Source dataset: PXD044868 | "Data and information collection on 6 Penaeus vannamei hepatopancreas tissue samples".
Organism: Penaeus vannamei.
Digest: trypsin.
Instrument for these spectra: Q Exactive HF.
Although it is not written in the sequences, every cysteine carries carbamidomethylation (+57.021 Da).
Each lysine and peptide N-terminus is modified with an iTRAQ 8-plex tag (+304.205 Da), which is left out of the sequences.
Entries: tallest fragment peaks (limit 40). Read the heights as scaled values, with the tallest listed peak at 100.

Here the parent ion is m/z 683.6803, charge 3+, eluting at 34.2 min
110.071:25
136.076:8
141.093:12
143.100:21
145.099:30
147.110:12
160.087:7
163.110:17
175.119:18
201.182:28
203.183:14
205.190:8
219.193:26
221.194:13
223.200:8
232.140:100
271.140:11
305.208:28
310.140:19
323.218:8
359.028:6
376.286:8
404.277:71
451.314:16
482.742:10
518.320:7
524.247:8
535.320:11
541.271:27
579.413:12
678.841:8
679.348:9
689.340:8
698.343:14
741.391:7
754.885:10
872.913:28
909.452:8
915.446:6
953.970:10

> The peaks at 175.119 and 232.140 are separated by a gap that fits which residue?
Gap of 57.021 observed, consistent with residue mass 57.021 for glycine (G).

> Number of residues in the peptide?
Peptide length = 16 residues.

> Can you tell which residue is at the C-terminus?
Residue: arginine (R).

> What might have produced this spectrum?
WSDRDGLSSSLPPDGR (confidence 0.99)

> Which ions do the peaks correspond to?
y1 175.119, y2 232.140, y5++ 271.140, int(PPD) 310.140, b5++ 482.742, y5-NH3 524.247, y5 541.271, y13++ 678.841, y13++ isotope 679.348, b10-H2O++ 689.340, b10++ 698.343, y7 741.391, b11++ 754.885, b14++ 909.452, y9 915.446

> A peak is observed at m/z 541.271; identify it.
The peak at m/z 541.271 is assigned to y5, which represents the last 5 residues (PPDGR), charge 1+.

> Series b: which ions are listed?
b5, b10, b11 and b14.

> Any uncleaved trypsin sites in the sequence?
1, C-terminal to R4.

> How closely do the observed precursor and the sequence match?
Theoretical m/z 683.6816; mass error -1.9 ppm.